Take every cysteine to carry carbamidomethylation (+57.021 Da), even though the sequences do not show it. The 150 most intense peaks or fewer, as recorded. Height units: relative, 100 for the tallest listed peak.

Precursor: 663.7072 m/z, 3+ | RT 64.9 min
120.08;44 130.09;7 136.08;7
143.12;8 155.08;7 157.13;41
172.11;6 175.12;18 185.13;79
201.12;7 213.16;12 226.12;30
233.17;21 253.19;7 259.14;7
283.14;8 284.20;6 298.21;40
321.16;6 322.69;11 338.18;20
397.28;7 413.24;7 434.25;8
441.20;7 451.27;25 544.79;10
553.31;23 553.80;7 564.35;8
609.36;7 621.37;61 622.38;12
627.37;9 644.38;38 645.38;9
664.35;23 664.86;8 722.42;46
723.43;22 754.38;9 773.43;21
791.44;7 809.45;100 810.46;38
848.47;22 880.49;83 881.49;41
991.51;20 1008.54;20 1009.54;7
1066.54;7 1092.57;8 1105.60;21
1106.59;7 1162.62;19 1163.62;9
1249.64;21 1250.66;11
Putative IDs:
1. IALVETLSGPQASTGLLYR: firm, 99%
Modified residues: none
Precursor mass error: +2.8 ppm
Matched intensity: 68%
From protein: Leu/Ile/Val-binding protein homolog 4 (BruAb2_0024, Q57A58)
Organism: Brucella abortus
Precursor neutral mass: 1988.100 Da
Peak identities: imm(Y) = 136.08, internal GP = 155.08, a2 = 157.13, y1 = 175.12, internal LS = 201.12, internal LV = 213.16, internal PQ = 226.12, internal GPQ = 283.14, internal ALV = 284.20, b3 = 298.21, y2-NH3 = 321.16, y2 = 338.18, b4 = 397.28, internal ALVE = 413.24, y3 = 451.27, y10-NH3++ = 544.79, y10++ = 553.31, y10++ isotope = 553.80, y4 = 564.35, b6-H2O = 609.36, y5 = 621.37, y5 isotope = 622.38, b6 = 627.37, y6 = 722.42, y6 isotope = 723.43, y7-H2O = 791.44, y7 = 809.45, y7 isotope = 810.46, y8 = 880.49, y8 isotope = 881.49, y9 = 1008.54, y9 isotope = 1009.54, y10 = 1105.60, y10 isotope = 1106.59, y11 = 1162.62, y11 isotope = 1163.62, y12 = 1249.64

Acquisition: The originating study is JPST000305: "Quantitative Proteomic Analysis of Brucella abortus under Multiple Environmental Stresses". The sample comes from Brucella abortus. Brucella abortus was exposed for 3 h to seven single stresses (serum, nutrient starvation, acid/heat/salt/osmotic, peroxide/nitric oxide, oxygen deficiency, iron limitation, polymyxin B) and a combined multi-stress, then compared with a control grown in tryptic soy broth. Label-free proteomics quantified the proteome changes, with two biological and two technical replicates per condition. The sample: strain: 104-M; material: cells. enzyme=trypsin. The spectra were recorded on Q Exactive.